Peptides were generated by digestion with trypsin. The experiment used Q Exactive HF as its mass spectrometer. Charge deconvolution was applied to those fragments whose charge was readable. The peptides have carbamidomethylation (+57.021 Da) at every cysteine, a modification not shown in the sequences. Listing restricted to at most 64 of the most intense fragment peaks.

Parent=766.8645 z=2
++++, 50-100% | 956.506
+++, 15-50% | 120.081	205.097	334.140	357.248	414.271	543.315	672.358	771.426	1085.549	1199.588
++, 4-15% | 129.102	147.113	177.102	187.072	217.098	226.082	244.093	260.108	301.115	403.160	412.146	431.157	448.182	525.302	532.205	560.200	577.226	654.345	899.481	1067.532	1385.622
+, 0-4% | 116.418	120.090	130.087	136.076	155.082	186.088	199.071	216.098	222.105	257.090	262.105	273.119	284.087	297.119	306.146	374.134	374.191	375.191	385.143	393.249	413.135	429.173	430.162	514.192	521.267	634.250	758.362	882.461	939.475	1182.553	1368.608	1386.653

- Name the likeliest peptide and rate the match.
  * FGENEGQVEEGPLK (prob. 99%)

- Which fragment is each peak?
  120.081 [imm. F], 129.102 [y1-H2O], 130.087 [y1-NH3], 147.113 [y1], 155.082 [internal-GP], 177.102 [a2], 186.088 [internal-GQ], 187.072 [internal-GE], 205.097 [b2], 216.098 [internal-EN-CO], 226.082 [internal-EN-H2O], 244.093 [internal-EN], 301.115 [internal-GEN], 306.146 [a3], 334.140 [b3], 357.248 [y3], 414.271 [y4], 429.173 [internal-NEGQ], 431.157 [b4-NH3], 448.182 [b4], 525.302 [y5-H2O], 543.315 [y5], 560.200 [b5-NH3], 577.226 [b5], 634.250 [b6], 654.345 [y6-H2O], 672.358 [y6], 771.426 [y7], 882.461 [y8-NH3], 899.481 [y8], 939.475 [y9-NH3], 956.506 [y9], 1067.532 [y10-H2O], 1085.549 [y10], 1199.588 [y11], 1368.608 [b13-H2O]

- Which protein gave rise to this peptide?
  Glycylpeptide N-tetradecanoyltransferase (BJF96_g1173, A0AA44WRD5), residues 166 to 179 (shared; other genes: 1).